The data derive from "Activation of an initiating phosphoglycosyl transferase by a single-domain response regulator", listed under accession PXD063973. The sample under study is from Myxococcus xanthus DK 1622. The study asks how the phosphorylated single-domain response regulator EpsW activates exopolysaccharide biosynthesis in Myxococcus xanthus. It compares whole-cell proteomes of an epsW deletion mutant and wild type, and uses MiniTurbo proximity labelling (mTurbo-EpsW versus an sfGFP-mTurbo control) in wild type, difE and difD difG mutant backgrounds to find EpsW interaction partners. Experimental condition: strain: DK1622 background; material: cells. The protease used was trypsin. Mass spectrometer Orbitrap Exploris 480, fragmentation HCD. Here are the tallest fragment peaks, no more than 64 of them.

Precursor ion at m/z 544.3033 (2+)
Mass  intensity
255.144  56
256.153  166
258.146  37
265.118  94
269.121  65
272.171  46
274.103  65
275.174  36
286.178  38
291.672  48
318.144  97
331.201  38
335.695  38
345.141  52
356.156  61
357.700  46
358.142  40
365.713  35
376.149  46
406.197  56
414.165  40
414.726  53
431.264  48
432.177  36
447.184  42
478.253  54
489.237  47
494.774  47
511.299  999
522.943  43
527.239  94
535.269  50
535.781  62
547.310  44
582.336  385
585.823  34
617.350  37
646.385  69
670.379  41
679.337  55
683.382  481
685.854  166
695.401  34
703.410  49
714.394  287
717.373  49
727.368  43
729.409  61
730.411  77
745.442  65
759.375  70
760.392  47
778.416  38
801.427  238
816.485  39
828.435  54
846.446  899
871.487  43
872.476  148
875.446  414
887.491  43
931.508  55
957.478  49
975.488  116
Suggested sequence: VISADASISKP, tentative, 55%
Identified fragments:
y3	331.20
b10-NH3(2+)	478.25
y10(2+)	494.77
precursor-NH3(2+)	535.78
y7	717.37
y9	875.45